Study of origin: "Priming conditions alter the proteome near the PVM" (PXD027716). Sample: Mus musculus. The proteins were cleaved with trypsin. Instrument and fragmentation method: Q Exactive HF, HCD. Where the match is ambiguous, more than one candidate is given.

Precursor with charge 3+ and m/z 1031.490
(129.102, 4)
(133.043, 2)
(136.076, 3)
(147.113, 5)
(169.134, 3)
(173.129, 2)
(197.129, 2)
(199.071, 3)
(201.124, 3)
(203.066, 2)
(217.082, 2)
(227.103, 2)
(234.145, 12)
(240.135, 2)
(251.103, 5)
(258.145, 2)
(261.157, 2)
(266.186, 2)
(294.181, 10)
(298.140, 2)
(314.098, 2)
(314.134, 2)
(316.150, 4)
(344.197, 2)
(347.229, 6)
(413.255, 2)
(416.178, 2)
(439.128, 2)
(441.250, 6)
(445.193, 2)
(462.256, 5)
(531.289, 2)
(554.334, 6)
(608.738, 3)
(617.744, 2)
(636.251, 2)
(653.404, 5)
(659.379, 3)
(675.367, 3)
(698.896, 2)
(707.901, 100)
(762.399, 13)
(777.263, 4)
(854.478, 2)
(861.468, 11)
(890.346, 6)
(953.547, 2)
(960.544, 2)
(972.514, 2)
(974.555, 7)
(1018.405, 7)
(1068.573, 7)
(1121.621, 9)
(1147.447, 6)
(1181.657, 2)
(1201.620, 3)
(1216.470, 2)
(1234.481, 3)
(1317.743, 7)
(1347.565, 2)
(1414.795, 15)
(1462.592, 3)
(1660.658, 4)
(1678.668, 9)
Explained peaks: 129.102 = y1-18, 133.043 = imm(C(cam)), 136.076 = imm(Y), 147.113 = y1, 169.134 = int. PV-28, 173.129 = int. SL-28, 197.129 = int. PV, 199.071 = int. ES-18, 201.124 = int. SL, 203.066 = int. DS, 217.082 = int. ES, 227.103 = int. EP, 234.145 = y2, 251.103 = a2, 261.157 = int. FL, 294.181 = int. PPV, 298.140 = int. SLD-18, 314.134 = int. SEP, 316.150 = int. SLD, 344.197 = int. PVF, 347.229 = y3, 416.178 = int. SNVD, 439.128 = b3, 441.250 = int. PPVF, 445.193 = int. ESLD, 462.256 = y4, 554.334 = int. PPVFL, 608.738 = b10-18(2+), 617.744 = b10(2+), 653.404 = int. PPVFLV, 659.379 = y12(2+), 675.367 = y6, 698.896 = y13-18(2+), 707.901 = y13(2+), 762.399 = y7, 777.263 = b6, 861.468 = y8, 890.346 = b7, 974.555 = y9, 1018.405 = b8, 1121.621 = y10, 1147.447 = b9, 1216.470 = b10-18, 1234.481 = b10, 1317.743 = y12, 1347.565 = b11, 1414.795 = y13, 1462.592 = b12, 1660.658 = b14-18, 1678.668 = b14
Proposed peptides:
1. DYC(cam)SNHLQESLDSEPPVFLVSNVDISK (near certain, 99%)
Modifications: carbamidomethylation on C3
Elemental formula: C134H206N34O48S
Calculated mass: 3091.4444 Da
Intensity explained: 90%
Organism: Mus musculus
Precursor neutral mass: 3091.448 Da